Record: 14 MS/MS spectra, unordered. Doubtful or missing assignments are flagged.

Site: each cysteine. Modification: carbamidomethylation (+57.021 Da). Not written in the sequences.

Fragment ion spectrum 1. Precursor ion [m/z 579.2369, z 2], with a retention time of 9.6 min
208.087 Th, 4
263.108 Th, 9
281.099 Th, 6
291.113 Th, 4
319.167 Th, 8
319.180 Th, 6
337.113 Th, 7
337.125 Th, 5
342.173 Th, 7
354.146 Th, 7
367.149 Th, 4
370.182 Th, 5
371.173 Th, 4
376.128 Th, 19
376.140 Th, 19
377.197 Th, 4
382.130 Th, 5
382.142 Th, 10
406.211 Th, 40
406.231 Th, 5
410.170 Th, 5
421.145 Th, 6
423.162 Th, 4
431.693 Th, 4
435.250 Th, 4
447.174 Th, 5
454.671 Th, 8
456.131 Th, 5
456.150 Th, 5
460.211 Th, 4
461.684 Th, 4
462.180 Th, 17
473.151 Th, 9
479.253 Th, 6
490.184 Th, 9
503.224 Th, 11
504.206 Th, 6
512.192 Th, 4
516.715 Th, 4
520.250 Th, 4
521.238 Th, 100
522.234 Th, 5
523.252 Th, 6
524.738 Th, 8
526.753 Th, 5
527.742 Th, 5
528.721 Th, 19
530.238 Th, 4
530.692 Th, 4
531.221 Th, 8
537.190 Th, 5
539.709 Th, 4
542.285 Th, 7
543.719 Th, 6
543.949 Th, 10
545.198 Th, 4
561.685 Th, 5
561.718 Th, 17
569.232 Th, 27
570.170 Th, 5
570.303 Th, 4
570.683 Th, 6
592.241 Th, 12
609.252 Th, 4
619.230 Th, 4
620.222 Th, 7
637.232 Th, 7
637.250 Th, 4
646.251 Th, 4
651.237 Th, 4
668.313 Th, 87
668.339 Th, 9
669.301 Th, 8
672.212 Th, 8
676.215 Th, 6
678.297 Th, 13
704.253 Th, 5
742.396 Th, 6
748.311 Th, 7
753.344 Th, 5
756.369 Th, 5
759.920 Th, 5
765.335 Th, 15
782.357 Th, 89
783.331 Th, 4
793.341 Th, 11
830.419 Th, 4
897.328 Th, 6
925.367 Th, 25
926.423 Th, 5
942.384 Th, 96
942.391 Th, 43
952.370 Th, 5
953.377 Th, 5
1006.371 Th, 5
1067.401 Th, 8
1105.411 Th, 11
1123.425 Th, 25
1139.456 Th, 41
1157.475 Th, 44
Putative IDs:
1. TNCNFDSSGR (0.99)
Modified residues: only the fixed ones
Calculated monoisotopic mass: 1156.4567 Da
Precursor error: +2.2 ppm
Ions assigned:
m/z 319.167: y3
m/z 406.211: y4
m/z 521.238: y5
m/z 668.313: y6
m/z 782.357: y7
m/z 942.384: y8
m/z 528.721: y9²⁺
m/z 376.128: b3
m/z 490.184: b4
m/z 637.232: b5
m/z 503.224: y5-H2O
m/z 504.206: y5-NH3
m/z 765.335: y7-NH3
m/z 925.367: y8-NH3
m/z 473.151: b4-NH3
m/z 619.230: b5-H2O
m/z 620.222: b5-NH3
m/z 462.180: a4
m/z 609.252: a5
m/z 1157.475: p

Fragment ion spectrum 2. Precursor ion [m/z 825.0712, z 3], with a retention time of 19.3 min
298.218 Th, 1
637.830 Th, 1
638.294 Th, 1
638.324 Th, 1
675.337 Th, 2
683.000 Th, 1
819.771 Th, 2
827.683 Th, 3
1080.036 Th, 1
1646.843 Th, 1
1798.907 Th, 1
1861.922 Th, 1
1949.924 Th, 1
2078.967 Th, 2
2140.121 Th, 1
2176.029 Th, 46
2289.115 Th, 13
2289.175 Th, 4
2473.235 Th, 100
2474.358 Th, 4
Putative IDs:
1. ALLPESETDKDSQKQQPAGDSTK (0.90)
Modified residues: none
Calculated monoisotopic mass: 2472.1980 Da
Precursor error: -2.5 ppm
Ions assigned:
m/z 675.337: y7
m/z 637.830: y12²⁺
m/z 1949.924: y18
m/z 2078.967: y19
m/z 2176.029: y20
m/z 2289.115: y21
m/z 298.218: b3
m/z 1798.907: b16
m/z 2473.235: p

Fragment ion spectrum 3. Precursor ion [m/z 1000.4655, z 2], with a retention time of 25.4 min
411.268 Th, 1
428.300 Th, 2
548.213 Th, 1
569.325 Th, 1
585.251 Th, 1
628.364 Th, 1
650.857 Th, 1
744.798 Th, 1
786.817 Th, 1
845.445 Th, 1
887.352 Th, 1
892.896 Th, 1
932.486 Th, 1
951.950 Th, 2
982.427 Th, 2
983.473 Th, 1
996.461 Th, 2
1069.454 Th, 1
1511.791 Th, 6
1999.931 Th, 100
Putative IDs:
1. SKVLAESESSAFEDQCGR (0.60)
2. something else (0.40)
Ions assigned:
m/z 1069.454: y9
m/z 786.817: y14²⁺
m/z 892.896: y16²⁺
m/z 628.364: b6
m/z 411.268: b4-NH3

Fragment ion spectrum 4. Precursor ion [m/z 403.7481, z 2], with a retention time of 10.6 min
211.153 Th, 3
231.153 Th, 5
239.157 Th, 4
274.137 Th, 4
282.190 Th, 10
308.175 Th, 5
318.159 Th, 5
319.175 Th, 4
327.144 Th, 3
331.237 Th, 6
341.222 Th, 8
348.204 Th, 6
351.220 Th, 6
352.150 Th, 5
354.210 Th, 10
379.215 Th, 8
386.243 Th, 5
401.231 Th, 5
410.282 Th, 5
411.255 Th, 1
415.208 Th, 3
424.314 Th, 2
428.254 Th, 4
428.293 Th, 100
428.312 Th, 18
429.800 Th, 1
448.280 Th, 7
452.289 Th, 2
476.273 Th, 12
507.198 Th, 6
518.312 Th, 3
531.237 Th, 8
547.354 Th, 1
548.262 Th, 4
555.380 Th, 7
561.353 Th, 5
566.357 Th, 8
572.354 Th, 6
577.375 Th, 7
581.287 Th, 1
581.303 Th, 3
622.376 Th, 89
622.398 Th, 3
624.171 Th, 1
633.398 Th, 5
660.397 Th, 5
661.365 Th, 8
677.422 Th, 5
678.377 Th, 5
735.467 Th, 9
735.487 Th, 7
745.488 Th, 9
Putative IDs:
1. AIGHPLAK (0.70)
2. something else (0.30)
Ions assigned:
m/z 331.237: y3
m/z 428.293: y4
m/z 622.376: y6
m/z 379.215: b4
m/z 411.255: y4-NH3
m/z 348.204: int HPL

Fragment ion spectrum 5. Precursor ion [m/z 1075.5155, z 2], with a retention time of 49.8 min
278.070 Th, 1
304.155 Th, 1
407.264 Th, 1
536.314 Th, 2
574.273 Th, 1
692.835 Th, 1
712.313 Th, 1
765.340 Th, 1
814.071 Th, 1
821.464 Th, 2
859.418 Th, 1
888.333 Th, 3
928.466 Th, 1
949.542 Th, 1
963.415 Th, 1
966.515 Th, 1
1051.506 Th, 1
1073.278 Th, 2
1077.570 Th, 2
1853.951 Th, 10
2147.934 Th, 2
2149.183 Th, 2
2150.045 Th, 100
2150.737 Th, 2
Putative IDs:
1. [+42.0106]-SGEEEENAAELKIGDEFLK (0.60)
2. something else (0.40)
Ions assigned:
m/z 407.264: y3
m/z 536.314: y4
m/z 949.542: y8
m/z 888.333: b8

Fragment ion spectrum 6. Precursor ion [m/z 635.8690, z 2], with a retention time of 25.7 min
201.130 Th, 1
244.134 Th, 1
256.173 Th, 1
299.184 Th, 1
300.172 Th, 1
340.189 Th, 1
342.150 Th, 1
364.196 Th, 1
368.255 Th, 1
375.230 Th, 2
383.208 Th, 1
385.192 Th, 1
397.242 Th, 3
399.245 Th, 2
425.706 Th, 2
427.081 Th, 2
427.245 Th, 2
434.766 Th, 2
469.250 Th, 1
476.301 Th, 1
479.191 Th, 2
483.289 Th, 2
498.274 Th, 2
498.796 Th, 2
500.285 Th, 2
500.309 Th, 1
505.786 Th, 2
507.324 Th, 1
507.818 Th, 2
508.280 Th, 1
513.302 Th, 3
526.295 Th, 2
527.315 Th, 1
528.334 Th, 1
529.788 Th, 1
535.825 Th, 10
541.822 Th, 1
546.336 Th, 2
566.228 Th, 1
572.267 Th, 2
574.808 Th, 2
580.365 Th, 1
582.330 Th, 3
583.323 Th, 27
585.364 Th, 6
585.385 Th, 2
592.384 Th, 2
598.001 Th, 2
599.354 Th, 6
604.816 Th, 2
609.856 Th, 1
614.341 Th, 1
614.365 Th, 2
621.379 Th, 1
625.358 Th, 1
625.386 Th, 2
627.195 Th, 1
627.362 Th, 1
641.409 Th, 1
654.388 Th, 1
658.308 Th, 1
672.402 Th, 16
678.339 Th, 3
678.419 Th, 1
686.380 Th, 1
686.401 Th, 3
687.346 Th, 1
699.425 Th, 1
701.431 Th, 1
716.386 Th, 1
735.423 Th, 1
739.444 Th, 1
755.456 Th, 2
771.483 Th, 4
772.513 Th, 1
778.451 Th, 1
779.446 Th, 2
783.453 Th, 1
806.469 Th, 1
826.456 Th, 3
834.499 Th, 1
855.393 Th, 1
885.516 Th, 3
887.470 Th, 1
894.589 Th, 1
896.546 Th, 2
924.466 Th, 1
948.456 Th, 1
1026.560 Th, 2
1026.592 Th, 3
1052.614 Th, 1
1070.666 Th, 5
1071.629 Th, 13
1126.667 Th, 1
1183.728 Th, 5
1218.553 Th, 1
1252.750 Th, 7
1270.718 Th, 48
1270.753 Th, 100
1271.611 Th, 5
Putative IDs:
1. SIGKNVSPIEVK (0.90)
Modified residues: none
Calculated monoisotopic mass: 1269.7293 Da
Precursor error: -4.6 ppm
Ions assigned:
m/z 375.230: y3
m/z 585.364: y5
m/z 672.402: y6
m/z 771.483: y7
m/z 885.516: y8
m/z 535.825: y10²⁺
m/z 1183.728: y11
m/z 500.285: b5
m/z 599.354: b6
m/z 686.380: b7
m/z 783.453: b8
m/z 896.546: b9
m/z 654.388: y6-H2O
m/z 498.796: y9-NH3²⁺
m/z 1052.614: y10-H2O
m/z 527.315: y10-NH3²⁺
m/z 582.330: b6-NH3
m/z 627.362: p-NH3²⁺
m/z 1270.753: p

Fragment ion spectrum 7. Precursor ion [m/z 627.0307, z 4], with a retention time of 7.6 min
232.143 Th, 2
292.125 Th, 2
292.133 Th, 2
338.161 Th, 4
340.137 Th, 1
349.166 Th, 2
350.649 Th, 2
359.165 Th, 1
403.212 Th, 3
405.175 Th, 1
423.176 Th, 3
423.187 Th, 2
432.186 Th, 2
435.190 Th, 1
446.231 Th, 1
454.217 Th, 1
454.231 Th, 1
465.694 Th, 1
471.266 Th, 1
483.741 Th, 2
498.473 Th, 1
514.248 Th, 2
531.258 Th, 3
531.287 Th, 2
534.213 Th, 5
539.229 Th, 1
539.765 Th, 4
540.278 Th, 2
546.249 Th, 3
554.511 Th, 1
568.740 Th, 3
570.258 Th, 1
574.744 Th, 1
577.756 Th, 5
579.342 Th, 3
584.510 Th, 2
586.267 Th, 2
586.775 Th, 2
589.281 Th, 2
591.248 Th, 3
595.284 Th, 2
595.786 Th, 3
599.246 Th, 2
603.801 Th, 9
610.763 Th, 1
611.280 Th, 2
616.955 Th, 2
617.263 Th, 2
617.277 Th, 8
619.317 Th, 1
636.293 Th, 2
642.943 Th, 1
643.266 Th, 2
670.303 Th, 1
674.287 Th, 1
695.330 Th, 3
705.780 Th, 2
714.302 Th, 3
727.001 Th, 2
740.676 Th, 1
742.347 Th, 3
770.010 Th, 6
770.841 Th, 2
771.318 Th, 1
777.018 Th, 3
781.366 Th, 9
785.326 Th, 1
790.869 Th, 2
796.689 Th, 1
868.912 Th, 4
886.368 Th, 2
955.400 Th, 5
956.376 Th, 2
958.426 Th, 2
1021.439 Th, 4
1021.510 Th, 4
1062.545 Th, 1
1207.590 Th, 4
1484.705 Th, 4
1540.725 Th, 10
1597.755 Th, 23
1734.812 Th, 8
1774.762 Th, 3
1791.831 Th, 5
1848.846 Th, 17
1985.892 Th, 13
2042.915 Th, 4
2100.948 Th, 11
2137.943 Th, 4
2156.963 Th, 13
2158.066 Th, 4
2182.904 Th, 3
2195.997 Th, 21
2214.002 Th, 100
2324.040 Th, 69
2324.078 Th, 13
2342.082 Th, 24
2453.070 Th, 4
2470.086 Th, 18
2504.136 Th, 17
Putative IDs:
1. YQGGGGHGGHGGGGYQGGGGRYQGGGGR (0.99)
Modified residues: none
Calculated monoisotopic mass: 2504.0827 Da
Precursor error: +4.4 ppm
Ions assigned:
m/z 232.143: y2
m/z 403.212: y5
m/z 531.258: y6
m/z 454.231: y9²⁺
m/z 1021.510: y11
m/z 539.765: y12²⁺
m/z 603.801: y13²⁺
m/z 742.347: y16²⁺
m/z 1540.725: y17
m/z 770.841: y17²⁺
m/z 514.248: y17³⁺
m/z 1597.755: y18
m/z 1734.812: y19
m/z 1791.831: y20
m/z 1848.846: y21
m/z 616.955: y21³⁺
m/z 1985.892: y22
m/z 2042.915: y23
m/z 2156.963: y25
m/z 2214.002: y26
m/z 2342.082: y27
m/z 781.366: y27³⁺
m/z 586.267: y27⁴⁺
m/z 292.133: b2
m/z 714.302: b8
m/z 771.318: b9
m/z 568.740: b14²⁺
m/z 595.284: y13-NH3²⁺
m/z 790.869: y18-NH3²⁺
m/z 1774.762: y20-NH3
m/z 705.780: b16-NH3²⁺

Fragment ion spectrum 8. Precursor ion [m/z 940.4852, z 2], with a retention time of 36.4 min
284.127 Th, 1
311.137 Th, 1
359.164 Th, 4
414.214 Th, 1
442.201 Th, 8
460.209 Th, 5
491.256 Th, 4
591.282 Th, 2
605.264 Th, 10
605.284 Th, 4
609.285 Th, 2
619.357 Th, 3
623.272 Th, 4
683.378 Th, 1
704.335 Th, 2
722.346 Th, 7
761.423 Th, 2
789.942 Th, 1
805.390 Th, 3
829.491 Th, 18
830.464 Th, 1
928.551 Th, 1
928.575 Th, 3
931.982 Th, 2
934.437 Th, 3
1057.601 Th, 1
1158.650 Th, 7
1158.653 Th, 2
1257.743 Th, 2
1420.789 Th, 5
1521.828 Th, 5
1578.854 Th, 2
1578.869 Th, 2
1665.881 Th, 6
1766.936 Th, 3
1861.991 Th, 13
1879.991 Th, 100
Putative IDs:
1. [+42.0106]-ATSGTYVTEVPLKGSAEK (0.99)
Modified residues: acetylation on the N-terminus
Calculated monoisotopic mass: 1878.9575 Da
Precursor error: -0.9 ppm
Ions assigned:
m/z 491.256: y5
m/z 619.357: y6
m/z 829.491: y8
m/z 928.551: y9
m/z 1057.601: y10
m/z 1158.650: y11
m/z 1420.789: y13
m/z 1521.828: y14
m/z 761.423: y14²⁺
m/z 1578.854: y15
m/z 789.942: y15²⁺
m/z 1665.881: y16
m/z 1766.936: y17
m/z 359.164: b4
m/z 460.209: b5
m/z 623.272: b6
m/z 722.346: b7
m/z 284.127: b3-H2O
m/z 442.201: b5-H2O
m/z 605.264: b6-H2O
m/z 704.335: b7-H2O
m/z 805.390: b8-H2O
m/z 934.437: b9-H2O
m/z 931.982: p-NH3²⁺
m/z 1879.991: p

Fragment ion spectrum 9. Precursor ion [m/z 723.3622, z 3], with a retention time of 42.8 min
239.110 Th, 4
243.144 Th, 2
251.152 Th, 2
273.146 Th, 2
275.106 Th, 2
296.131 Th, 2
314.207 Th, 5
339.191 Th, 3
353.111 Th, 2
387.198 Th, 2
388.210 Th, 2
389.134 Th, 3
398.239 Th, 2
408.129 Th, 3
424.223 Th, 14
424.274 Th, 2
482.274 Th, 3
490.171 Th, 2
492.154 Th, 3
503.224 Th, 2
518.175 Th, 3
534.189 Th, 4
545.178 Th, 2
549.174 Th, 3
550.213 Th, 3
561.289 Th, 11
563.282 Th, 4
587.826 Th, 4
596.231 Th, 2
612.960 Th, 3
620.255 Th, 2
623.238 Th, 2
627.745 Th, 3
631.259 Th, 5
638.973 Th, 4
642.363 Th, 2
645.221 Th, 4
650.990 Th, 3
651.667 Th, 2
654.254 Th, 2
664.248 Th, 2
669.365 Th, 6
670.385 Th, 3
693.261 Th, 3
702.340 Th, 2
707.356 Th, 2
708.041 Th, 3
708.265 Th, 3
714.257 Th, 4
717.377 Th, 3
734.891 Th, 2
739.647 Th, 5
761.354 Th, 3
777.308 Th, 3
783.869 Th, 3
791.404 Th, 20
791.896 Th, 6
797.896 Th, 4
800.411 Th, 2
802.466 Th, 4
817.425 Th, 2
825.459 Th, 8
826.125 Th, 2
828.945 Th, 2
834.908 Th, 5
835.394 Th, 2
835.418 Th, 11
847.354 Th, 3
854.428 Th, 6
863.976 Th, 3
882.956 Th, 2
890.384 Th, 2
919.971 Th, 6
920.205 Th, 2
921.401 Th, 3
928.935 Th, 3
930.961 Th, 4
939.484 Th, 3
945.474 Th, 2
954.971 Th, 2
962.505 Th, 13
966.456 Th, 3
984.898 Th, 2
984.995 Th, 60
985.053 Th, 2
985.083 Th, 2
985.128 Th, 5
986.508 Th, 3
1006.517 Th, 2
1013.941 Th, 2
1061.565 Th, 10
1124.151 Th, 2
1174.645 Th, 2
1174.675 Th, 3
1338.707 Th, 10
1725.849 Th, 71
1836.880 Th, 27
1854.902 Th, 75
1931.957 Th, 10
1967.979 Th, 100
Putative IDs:
1. SILEGSDEYLVCKIHYGGK (0.99)
Modified residues: only the fixed ones
Calculated monoisotopic mass: 2167.0620 Da
Precursor error: +1.3 ppm
Ions assigned:
m/z 424.223: y4
m/z 561.289: y5
m/z 802.466: y7
m/z 962.505: y8
m/z 1061.565: y9
m/z 1174.645: y10
m/z 587.826: y10²⁺
m/z 669.365: y11²⁺
m/z 791.404: y13²⁺
m/z 834.908: y14²⁺
m/z 1725.849: y15
m/z 1854.902: y16
m/z 1967.979: y17
m/z 314.207: b3
m/z 702.340: b7
m/z 945.474: y8-NH3
m/z 854.428: y15-H2O²⁺
m/z 1836.880: y16-H2O
m/z 482.274: b5-H2O
m/z 717.377: p-H2O³⁺
m/z 251.152: int IH
m/z 389.134: int EGSD

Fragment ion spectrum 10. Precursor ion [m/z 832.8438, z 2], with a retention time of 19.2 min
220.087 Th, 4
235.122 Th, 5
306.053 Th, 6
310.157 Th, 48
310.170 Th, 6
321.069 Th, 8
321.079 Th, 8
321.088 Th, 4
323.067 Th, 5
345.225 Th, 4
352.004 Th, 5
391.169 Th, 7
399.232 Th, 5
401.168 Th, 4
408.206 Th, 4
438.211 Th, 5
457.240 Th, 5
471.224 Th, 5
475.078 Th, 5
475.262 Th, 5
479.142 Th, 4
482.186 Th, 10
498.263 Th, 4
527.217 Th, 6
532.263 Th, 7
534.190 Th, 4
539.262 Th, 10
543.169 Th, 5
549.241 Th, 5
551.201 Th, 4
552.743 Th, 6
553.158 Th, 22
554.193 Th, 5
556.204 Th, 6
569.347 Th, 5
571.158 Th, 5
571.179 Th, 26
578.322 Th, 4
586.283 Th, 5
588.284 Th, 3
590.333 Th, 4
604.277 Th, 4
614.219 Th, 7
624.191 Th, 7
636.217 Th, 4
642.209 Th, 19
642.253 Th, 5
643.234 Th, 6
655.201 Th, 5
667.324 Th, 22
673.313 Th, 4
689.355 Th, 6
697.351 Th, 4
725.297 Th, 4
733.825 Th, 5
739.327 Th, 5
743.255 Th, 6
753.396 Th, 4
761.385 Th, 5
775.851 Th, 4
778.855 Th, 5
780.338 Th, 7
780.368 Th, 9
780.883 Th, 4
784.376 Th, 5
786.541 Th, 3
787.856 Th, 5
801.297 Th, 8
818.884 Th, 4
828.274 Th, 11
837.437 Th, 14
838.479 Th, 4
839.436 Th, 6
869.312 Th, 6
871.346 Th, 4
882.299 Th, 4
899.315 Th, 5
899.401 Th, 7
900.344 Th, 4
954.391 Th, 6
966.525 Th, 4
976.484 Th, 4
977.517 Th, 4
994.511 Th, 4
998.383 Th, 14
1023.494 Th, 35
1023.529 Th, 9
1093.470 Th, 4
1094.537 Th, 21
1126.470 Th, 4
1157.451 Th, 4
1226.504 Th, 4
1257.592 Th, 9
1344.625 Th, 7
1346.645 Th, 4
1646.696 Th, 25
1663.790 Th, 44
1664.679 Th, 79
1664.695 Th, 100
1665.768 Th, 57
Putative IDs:
1. CCSYAGEAVQTQPGH (0.99)
Modified residues: only the fixed ones
Calculated monoisotopic mass: 1663.6719 Da
Precursor error: +0.7 ppm
Ions assigned:
m/z 310.157: y3
m/z 438.211: y4
m/z 539.262: y5
m/z 667.324: y6
m/z 837.437: y8
m/z 1023.494: y10
m/z 1094.537: y11
m/z 1257.592: y12
m/z 1344.625: y13
m/z 321.069: b2
m/z 571.179: b4
m/z 642.209: b5
m/z 828.274: b7
m/z 899.315: b8
m/z 998.383: b9
m/z 553.158: b4-H2O
m/z 624.191: b5-H2O
m/z 1664.695: p

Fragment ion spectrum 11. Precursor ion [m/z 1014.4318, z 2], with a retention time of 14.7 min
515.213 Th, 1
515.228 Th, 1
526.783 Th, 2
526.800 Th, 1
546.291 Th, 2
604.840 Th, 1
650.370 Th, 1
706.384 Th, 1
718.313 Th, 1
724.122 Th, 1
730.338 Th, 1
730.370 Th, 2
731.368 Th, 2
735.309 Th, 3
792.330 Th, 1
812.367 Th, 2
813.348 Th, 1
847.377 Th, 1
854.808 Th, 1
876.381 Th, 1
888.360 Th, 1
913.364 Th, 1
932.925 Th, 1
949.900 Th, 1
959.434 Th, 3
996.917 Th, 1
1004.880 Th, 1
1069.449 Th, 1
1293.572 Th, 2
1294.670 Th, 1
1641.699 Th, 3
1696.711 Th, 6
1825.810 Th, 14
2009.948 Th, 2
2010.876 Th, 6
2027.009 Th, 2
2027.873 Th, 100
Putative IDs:
1. SDPSQGYGGGYNDGQGRQGQ (0.90)
Modified residues: none
Calculated monoisotopic mass: 2026.8365 Da
Precursor error: +6.2 ppm
Ions assigned:
m/z 730.370: y7
m/z 959.434: y9
m/z 1293.572: y13
m/z 1641.699: y16
m/z 1825.810: y18
m/z 515.213: b5
m/z 735.309: b7
m/z 792.330: b8
m/z 1069.449: b11
m/z 1696.711: b17
m/z 812.367: y16-H2O²⁺
m/z 888.360: b10-H2O
m/z 2027.873: p

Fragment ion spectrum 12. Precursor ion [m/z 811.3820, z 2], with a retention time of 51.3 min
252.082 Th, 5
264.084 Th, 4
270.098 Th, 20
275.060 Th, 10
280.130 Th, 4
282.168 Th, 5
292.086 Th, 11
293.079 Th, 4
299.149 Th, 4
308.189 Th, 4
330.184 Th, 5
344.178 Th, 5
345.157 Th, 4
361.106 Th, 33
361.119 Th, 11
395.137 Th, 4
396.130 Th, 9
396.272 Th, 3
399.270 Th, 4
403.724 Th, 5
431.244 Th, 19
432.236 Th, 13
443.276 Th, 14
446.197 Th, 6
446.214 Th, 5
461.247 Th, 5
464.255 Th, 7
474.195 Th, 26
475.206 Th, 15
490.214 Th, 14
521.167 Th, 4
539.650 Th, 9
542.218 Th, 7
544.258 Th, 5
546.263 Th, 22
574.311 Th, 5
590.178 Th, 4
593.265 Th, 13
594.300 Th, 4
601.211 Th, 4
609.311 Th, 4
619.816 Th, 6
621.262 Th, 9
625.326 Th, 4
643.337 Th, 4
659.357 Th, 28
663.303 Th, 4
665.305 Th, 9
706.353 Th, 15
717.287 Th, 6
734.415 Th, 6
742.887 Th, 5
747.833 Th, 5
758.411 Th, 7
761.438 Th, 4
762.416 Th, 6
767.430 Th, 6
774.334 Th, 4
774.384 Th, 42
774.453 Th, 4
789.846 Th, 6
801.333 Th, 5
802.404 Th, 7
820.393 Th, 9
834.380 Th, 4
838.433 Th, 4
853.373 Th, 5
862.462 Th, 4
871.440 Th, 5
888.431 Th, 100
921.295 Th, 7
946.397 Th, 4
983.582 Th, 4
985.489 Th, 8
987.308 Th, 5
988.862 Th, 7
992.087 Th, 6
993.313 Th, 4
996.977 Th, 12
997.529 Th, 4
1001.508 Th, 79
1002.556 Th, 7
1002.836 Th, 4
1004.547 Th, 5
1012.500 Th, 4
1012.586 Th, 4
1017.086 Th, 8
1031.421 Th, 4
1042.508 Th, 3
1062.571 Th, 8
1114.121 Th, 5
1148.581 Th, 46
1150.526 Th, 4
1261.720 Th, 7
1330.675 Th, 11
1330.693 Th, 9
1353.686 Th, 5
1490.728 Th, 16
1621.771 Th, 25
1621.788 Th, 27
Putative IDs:
1. WSYSPLNDNVEAAR (0.90)
Modified residues: none
Calculated monoisotopic mass: 1620.7532 Da
Precursor error: -2.3 ppm
Ions assigned:
m/z 659.357: y6
m/z 774.384: y7
m/z 888.431: y8
m/z 1001.508: y9
m/z 621.262: b5
m/z 1330.675: y12-H2O
m/z 946.397: b8-NH3
m/z 802.404: p-H2O²⁺
m/z 1621.788: p
m/z 461.247: int YSPL

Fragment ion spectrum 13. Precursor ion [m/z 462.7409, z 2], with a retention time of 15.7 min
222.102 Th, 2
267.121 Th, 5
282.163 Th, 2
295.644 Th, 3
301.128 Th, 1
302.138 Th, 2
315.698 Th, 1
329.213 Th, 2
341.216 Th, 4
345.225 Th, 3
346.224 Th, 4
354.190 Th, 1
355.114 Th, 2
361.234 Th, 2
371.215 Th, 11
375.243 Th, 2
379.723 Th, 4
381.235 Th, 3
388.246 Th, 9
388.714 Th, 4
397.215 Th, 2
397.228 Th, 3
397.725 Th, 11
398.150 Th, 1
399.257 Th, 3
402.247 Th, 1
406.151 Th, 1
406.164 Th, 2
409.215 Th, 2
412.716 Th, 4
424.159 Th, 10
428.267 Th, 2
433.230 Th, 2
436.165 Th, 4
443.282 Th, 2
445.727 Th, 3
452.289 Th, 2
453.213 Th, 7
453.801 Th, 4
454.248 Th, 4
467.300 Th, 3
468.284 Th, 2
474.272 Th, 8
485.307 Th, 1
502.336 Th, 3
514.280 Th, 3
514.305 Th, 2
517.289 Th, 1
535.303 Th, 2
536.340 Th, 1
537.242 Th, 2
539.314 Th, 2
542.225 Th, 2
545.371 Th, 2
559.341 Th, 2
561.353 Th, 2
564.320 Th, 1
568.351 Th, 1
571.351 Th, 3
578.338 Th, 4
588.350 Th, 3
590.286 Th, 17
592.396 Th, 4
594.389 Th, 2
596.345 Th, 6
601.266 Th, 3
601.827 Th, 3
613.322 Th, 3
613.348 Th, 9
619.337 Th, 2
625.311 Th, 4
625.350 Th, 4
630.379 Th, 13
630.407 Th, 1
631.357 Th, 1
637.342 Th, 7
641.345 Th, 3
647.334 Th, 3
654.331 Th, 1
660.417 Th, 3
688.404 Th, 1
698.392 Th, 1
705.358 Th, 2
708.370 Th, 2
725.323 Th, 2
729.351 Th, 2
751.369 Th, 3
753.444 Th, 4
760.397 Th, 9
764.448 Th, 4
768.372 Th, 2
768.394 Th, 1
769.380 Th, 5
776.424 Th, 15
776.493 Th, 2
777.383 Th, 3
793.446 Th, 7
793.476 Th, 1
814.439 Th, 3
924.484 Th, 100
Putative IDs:
1. MYEIGRR (0.85)
2. something else (0.15)
Modified residues: none
Calculated monoisotopic mass: 923.4647 Da
Precursor error: +2.7 ppm
Ions assigned:
m/z 388.246: y3
m/z 630.379: y5
m/z 793.446: y6
m/z 397.215: y6²⁺
m/z 424.159: b3
m/z 537.242: b4
m/z 371.215: y3-NH3
m/z 613.348: y5-NH3
m/z 776.424: y6-NH3
m/z 388.714: y6-NH3²⁺
m/z 406.151: b3-H2O
m/z 267.121: a2
m/z 924.484: p

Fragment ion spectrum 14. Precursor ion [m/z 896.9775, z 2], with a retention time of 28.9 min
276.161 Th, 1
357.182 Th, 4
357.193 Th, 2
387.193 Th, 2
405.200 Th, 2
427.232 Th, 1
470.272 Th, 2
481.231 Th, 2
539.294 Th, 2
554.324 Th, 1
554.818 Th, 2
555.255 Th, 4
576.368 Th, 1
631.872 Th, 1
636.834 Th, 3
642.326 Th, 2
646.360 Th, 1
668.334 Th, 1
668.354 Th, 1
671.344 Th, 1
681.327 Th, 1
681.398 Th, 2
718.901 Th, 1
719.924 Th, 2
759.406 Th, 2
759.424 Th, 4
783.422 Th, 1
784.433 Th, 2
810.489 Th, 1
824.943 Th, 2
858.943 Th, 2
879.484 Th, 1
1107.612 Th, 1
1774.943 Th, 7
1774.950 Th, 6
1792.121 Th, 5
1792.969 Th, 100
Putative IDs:
1. NLELSEPIKQHVEEK (0.90)
Modified residues: none
Calculated monoisotopic mass: 1791.9367 Da
Precursor error: +2.1 ppm
Ions assigned:
m/z 276.161: y2
m/z 405.200: y3
m/z 1107.612: y9
m/z 554.324: y9²⁺
m/z 718.901: y12²⁺
m/z 783.422: y13²⁺
m/z 357.182: b3
m/z 470.272: b4
m/z 759.406: b13²⁺
m/z 387.193: y3-H2O
m/z 879.484: y7-H2O
m/z 539.294: b5-H2O
m/z 668.334: b6-H2O
m/z 636.834: b11-NH3²⁺
m/z 1792.969: p

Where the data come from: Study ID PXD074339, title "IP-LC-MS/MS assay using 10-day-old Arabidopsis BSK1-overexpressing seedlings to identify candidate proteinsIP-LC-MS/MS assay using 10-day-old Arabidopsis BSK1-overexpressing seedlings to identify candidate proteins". The sample was obtained from Arabidopsis thaliana. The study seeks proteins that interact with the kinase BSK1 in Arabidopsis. Sample details: material: seedlings; time: 10 days; extract: anti-GFP immunoprecipitation. The proteins had been digested by trypsin. Recorded with CID fragmentation (instrument: timsTOF Pro).